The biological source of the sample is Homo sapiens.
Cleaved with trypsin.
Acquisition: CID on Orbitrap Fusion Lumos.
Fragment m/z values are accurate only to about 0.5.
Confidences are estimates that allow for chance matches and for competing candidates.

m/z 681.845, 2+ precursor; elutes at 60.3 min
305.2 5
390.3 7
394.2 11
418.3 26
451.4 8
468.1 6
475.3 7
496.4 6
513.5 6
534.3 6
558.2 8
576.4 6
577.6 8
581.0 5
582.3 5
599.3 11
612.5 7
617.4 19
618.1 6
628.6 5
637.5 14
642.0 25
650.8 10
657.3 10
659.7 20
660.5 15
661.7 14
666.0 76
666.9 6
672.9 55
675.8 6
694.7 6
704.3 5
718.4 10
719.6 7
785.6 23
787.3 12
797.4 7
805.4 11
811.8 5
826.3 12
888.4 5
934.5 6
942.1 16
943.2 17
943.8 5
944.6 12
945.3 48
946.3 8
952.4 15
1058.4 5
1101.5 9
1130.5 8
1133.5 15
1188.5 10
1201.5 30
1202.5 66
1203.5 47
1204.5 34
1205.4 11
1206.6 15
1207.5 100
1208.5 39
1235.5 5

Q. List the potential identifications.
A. (+304.21)-LGTQTFC(+45.99)SR
Reliability: 99%

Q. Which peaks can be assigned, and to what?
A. 558.2 y4, 787.3 y6, 888.4 y7, 945.3 y8, 418.3 b1, 475.3 b2, 576.4 b3, 704.3 b4, 805.4 b5, 952.4 b6, 1101.5 b7, 1188.5 b8, 934.5 b6-H2O, 390.3 a1, 394.2 y6²⁺ or y3-NH3, 672.9 precursor-H2O²⁺, 946.3 y8 iso1

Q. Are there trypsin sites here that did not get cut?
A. No.